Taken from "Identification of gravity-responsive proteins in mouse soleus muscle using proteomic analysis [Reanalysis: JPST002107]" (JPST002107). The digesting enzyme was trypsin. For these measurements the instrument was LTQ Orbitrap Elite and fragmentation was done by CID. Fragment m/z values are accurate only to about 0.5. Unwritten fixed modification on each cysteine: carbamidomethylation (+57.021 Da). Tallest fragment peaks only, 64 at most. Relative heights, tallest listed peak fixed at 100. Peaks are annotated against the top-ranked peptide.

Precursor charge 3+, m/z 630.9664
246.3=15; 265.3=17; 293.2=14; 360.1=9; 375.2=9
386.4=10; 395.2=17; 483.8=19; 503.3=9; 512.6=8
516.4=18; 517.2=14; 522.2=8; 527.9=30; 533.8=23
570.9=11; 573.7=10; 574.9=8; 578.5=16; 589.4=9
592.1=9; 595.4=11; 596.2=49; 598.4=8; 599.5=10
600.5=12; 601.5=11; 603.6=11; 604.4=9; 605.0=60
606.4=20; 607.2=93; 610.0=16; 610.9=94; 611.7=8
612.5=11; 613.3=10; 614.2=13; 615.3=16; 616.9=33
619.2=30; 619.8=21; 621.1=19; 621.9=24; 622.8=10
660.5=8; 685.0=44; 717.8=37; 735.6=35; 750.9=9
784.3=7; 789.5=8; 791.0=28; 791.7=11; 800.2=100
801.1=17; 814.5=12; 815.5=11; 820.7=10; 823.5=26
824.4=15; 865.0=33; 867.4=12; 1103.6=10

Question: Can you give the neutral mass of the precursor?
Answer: A neutral mass of 1889.877 Da follows from (m/z − 1.00728) × 3.

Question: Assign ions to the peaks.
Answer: 246.3 -> y2, 375.2 -> y3, 503.3 -> y4, 789.5 -> y7, 516.4 -> y9 2+, 685.0 -> y12 2+, 735.6 -> y13 2+, 800.2 -> y14 2+, 533.8 -> y14 3+, 293.2 -> b2, 823.5 -> b14 2+, 621.9 -> b11-H2O 2+, 814.5 -> b14-H2O 2+

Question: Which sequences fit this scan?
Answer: YEETHAELEASQKEAR
Est. probability: 99%
Lower-ranked matches: -

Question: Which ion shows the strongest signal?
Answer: m/z 800.2 is assigned as y14 2+, that is, the last 14 residues (ETHAELEASQKEAR), charge 2+.